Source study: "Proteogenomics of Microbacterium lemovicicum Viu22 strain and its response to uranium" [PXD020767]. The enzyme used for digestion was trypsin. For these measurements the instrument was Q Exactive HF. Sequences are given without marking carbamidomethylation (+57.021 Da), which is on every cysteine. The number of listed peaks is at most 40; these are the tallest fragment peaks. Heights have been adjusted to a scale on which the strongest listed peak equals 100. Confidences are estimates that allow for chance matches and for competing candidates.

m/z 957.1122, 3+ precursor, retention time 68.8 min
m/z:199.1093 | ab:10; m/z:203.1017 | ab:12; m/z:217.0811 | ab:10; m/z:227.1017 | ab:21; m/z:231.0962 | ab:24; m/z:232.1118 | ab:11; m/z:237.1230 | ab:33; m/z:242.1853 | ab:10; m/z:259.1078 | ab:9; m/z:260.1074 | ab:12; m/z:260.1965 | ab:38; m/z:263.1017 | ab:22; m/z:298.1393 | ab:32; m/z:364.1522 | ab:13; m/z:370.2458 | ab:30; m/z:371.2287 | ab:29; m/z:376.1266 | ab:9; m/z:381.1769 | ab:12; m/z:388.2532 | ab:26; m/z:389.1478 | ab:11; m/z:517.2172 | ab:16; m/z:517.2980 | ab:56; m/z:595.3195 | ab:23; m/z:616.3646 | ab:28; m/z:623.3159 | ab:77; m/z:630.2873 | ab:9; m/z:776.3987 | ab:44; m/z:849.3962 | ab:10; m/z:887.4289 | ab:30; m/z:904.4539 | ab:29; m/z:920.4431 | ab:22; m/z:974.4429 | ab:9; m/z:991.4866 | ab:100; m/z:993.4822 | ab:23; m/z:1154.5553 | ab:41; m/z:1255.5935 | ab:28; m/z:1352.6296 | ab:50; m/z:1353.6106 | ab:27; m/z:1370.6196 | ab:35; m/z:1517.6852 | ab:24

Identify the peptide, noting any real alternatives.
IKDEHPEATTTEFDTYSQCVEQLK
Probability: 99%
Other contenders: none in contention

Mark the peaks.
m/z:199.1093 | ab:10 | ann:internal PE-CO; m/z:203.1017 | ab:12 | ann:internal TT; m/z:217.0811 | ab:10 | ann:internal DT; m/z:227.1017 | ab:21 | ann:internal PE; m/z:231.0962 | ab:24 | ann:internal TE; m/z:232.1118 | ab:11 | ann:internal CV-CO; m/z:237.1230 | ab:33 | ann:?; m/z:242.1853 | ab:10 | ann:b_2; m/z:259.1078 | ab:9 | ann:?; m/z:260.1074 | ab:12 | ann:internal CV; m/z:260.1965 | ab:38 | ann:y_2; m/z:263.1017 | ab:22 | ann:internal FD; m/z:298.1393 | ab:32 | ann:internal PEA; m/z:364.1522 | ab:13 | ann:internal FDT; m/z:370.2458 | ab:30 | ann:y_3-H2O; m/z:371.2287 | ab:29 | ann:y_3-NH3; m/z:376.1266 | ab:9 | ann:internal SQC; m/z:381.1769 | ab:12 | ann:?; m/z:388.2532 | ab:26 | ann:y_3; m/z:389.1478 | ab:11 | ann:internal CVE; m/z:517.2172 | ab:16 | ann:?; m/z:517.2980 | ab:56 | ann:y_4; m/z:595.3195 | ab:23 | ann:a_5; m/z:616.3646 | ab:28 | ann:y_5; m/z:623.3159 | ab:77 | ann:b_5; m/z:630.2873 | ab:9 | ann:?; m/z:776.3987 | ab:44 | ann:y_6; m/z:849.3962 | ab:10 | ann:?; m/z:887.4289 | ab:30 | ann:y_7-NH3; m/z:904.4539 | ab:29 | ann:y_7; m/z:920.4431 | ab:22 | ann:b_8; m/z:974.4429 | ab:9 | ann:?; m/z:991.4866 | ab:100 | ann:y_8; m/z:993.4822 | ab:23 | ann:?; m/z:1154.5553 | ab:41 | ann:y_9; m/z:1255.5935 | ab:28 | ann:y_10; m/z:1352.6296 | ab:50 | ann:b_12; m/z:1353.6106 | ab:27 | ann:y_11-NH3; m/z:1370.6196 | ab:35 | ann:y_11; m/z:1517.6852 | ab:24 | ann:y_12

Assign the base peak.
m/z 991.4866, ion y_8, the last 8 residues (SQCVEQLK), charge 1+.

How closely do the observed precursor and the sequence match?
By calculation the m/z is 957.1114, which means an error of +0.8 ppm.

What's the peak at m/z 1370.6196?
The peak at m/z 1370.6196 comes from y_11, that is, the last 11 residues (DTYSQCVEQLK), charge 1+.